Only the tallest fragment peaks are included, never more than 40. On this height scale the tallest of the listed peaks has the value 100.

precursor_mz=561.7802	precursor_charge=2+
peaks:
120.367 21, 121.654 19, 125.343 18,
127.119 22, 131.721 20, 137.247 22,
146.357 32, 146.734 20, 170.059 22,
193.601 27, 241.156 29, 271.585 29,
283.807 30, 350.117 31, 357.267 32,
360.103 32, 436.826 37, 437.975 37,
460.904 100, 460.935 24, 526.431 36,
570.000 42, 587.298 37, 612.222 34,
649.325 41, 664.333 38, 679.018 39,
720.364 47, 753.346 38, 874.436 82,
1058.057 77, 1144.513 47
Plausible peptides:
1. FTGPASGSAATR | 90%
Modified residues: none
Molecular formula: C47H75N15O17
Monoisotopic mass: 1121.5465 Da
Precursor mass error: -0.6 ppm
Matched intensity: 15%
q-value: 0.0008
Identified fragments: y7 = 649.325, y8 = 720.364, y10 = 874.436

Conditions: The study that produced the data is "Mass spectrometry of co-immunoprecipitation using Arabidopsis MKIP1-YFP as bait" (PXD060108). organism=Arabidopsis thaliana. Co-immunoprecipitation with anti-YFP beads coupled to shotgun proteomics was used to identify proteins bound to the plastid protein MKIP1 in Arabidopsis lines expressing MKIP1-YFP, with untransformed wild-type (Col-0) plants as controls. Three independent experiments with multiple replicate plants were analysed separately. Proteins were proteolysed with trypsin. Tandem mass spectra were obtained on Q Exactive. Fragment m/z values are singly charged equivalents where a charge could be assigned, and as recorded otherwise.